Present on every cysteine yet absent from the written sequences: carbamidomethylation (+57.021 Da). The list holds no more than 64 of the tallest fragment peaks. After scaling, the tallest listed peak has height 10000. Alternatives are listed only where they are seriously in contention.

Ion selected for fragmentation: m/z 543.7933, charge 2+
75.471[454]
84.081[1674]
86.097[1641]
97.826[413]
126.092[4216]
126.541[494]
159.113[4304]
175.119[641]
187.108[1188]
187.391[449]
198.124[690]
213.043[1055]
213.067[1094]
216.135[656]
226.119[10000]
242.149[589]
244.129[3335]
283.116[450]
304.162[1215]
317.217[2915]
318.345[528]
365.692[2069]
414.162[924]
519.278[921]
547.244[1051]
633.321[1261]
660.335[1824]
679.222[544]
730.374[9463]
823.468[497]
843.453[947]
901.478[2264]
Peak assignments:
y2 317.217
y4 519.278
y5 633.321
y6 730.374
y6 2+ 365.692
y7 843.453
b3 244.129
b3-H2O 226.119
a3 216.135
internal-SV-CO 159.113
internal-SV 187.108
internal-PNSD 414.162
immonium K-NH3 84.081
immonium L/I 86.097
immonium K(ac)-NH3 126.092
Plausible peptides:
* GSVLPNSDK[+42.0106]K: about even, 55%
* GSVLPNSDKK[+42.0106]: about even, 40%
Positional isomers that this scan does not fully resolve.
Organism: Mus musculus
Precursor neutral mass: 1085.572 Da

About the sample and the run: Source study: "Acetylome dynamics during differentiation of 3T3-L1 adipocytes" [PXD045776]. The sample under study is from Mus musculus. Experimental condition: strain: 3T3-L1; material: differentiating adipocyte cells; extract: acetyl-lysine peptide immunoaffinity enrichment. Protease used: trypsin. Instrument = Q Exactive HF.